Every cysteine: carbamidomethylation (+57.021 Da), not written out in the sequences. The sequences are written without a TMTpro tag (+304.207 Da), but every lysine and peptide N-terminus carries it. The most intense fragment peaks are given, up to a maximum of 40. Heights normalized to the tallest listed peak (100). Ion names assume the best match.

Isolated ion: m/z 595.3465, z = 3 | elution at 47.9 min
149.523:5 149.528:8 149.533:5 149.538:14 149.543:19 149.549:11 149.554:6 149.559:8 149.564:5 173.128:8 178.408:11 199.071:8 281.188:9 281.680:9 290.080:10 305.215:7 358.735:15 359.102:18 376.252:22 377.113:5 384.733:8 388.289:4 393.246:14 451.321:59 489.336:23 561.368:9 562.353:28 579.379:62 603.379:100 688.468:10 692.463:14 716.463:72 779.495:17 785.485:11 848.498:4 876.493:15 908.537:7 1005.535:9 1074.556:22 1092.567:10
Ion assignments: y2-17^2 at 281.680 | int CE at 290.080 | whole tag at 305.215 | int CES-18 at 359.102 | b1 at 376.252 | int CES at 377.113 | y1 at 451.321 | b2 at 489.336 | y2-18 at 561.368 | y2-17 at 562.353 | y2 at 579.379 | b3 at 603.379 | a4 at 688.468 | y3 at 692.463 | b4 at 716.463 | y4 at 779.495 | a5 at 848.498 | b5 at 876.493 | y5 at 908.537 | b6 at 1005.535 | b7-18 at 1074.556 | b7 at 1092.567
Proposed peptides:
  ALNLCESLQK	very strong
Mods: only the fixed ones
Theoretical neutral mass: 1783.0159 Da
Explained intensity: 76%
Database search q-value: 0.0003
From protein: Prosaposin (PSAP, P07602)
Location: 134-143
Specificity: one end was not made by the enzyme
Residues whose order the peaks leave open: none

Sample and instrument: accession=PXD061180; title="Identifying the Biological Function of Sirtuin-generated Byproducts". The sample analysed here came from Homo sapiens. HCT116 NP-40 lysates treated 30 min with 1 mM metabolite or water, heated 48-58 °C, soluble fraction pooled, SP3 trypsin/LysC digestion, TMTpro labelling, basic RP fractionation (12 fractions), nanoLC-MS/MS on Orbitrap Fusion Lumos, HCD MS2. Sample details: strain: HCT116; material: cell lysate; extract: soluble fraction after 48-58 °C heat gradient; multiplexed treatments: water control, O-acetyl-ADP-ribose, ADP-ribose, nicotinamide, NAD, AMP (1 mM each). Digestion enzyme: trypsin. Measured on Orbitrap Fusion Lumos (HCD).